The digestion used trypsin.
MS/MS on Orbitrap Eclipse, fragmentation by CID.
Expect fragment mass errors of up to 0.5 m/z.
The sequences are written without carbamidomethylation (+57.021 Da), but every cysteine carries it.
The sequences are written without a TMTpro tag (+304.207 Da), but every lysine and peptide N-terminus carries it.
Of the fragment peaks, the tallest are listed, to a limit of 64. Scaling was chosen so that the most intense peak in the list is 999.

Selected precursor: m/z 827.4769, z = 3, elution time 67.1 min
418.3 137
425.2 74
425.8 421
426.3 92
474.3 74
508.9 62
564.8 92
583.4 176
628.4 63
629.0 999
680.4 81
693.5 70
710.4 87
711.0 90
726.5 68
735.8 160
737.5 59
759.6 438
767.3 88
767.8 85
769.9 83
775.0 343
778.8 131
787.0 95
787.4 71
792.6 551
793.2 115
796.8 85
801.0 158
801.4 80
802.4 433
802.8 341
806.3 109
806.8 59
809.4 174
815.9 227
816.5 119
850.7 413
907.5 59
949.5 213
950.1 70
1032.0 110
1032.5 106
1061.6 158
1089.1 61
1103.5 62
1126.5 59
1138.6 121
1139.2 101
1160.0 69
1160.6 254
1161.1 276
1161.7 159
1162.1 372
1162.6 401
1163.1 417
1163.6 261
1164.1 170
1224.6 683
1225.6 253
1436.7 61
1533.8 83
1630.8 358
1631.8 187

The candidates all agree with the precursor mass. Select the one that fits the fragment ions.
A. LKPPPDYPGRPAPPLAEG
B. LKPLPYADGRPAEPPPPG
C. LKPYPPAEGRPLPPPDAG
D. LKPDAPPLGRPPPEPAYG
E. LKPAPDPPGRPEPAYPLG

Choose A, LKPPPDYPGRPAPPLAEG.

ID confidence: almost certain
Fragment assignments:
y6+: 583.4
y9+: 907.5
y11+: 1061.6
y12+: 1224.6
y14+: 1436.7
y15+: 1533.8
y15++: 767.3
y16+: 1630.8
y16++: 815.9
y17++: 1032.0
b1+: 418.3
b2+: 850.7
b2++: 425.8
b6++: 629.0
b9++: 787.4
b12++: 949.5
b15++: 1103.5
b15+++: 735.8
b16++: 1138.6
b17+++: 802.4
y16-H2O++: 806.8
y12+ isotope: 1225.6
y16+ isotope: 1631.8